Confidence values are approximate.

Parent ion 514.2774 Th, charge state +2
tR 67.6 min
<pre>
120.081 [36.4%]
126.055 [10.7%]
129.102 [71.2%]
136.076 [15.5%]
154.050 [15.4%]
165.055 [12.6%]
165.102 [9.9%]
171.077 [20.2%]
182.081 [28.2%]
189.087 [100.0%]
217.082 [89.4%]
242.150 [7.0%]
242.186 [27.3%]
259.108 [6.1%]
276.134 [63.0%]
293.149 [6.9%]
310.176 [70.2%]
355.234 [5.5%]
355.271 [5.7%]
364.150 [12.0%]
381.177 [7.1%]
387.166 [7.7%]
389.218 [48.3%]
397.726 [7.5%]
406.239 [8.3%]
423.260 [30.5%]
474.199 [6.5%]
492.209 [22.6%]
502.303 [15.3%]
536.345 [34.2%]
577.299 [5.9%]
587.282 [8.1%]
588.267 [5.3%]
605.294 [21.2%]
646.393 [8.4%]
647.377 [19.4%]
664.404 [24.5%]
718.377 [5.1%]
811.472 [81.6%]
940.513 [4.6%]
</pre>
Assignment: SEFQILKY (confidence 99%)
Mods: none
Monoisotopic mass: 1026.5386 Da
Explained intensity: 83%
Bond coverage: 7 of 7
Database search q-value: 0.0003
Fragment assignments: y1 (182.08), y2 (310.18), y3 (423.26), y4 (536.35), y5 (664.40), y6 (811.47), y6^2+ (406.24), y7 (940.51), b2 (217.08), b3 (364.15), b4 (492.21), b5 (605.29), b6 (718.38), y2-NH3 (293.15), y5-NH3 (647.38), y6-NH3^2+ (397.73), b4-H2O (474.20), b5-H2O (587.28), b5-NH3 (588.27), a2 (189.09), a5 (577.30), internal QI (242.15), internal LK (242.19), internal FQ (276.13), internal QIL (355.23), internal ILK (355.27), internal FQI (389.22), internal FQIL (502.30), imm F (120.08), imm Y (136.08)

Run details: Sample species: Homo sapiens. Experimental condition: extract: HLA-I bound peptides (immunoprecipitation). Peptides analyzed as is, no protease digest. Instrument and fragmentation method: Orbitrap Fusion Lumos, HCD.